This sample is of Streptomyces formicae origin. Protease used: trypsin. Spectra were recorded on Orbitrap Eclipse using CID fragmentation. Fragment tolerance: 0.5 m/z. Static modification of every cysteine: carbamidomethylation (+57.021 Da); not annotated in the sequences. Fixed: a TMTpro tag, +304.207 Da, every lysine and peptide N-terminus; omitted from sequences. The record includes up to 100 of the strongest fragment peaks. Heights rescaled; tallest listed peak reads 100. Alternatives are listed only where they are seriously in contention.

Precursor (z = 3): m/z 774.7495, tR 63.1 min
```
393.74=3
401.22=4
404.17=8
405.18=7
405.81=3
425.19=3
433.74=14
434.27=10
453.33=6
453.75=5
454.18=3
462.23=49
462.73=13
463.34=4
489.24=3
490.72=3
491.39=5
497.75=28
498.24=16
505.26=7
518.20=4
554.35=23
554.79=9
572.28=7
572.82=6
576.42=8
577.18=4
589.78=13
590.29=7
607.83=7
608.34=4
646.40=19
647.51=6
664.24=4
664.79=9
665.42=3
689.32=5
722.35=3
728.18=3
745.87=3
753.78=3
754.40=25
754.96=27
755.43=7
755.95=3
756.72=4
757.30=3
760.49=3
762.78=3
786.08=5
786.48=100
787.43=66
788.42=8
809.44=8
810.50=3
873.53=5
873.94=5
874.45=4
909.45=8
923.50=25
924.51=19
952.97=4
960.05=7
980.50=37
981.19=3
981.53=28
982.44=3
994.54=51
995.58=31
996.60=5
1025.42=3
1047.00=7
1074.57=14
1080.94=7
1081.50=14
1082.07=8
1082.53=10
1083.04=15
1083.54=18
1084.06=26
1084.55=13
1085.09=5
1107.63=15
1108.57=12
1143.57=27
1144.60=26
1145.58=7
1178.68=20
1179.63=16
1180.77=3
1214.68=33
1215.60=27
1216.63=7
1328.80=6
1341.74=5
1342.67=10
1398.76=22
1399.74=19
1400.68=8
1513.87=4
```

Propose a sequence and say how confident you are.
VAPYGMAGGATGALGANRVER
Match confidence: probable, 95%

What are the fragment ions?
401.22: y7++ | 1143.57: y11+ | 1214.68: y12+ | 607.83: y12++ | 1328.80: y14+ | 664.79: y14++ | 960.05: y20++ | 404.17: b1+ | 923.50: b6+ | 462.23: b6++ | 994.54: b7+ | 497.75: b7++ | 554.79: b9++ | 590.29: b10++ | 1074.57: b20++ | 554.35: b3-H2O+ | 995.58: b7+ isotope | 1215.60: y12+ isotope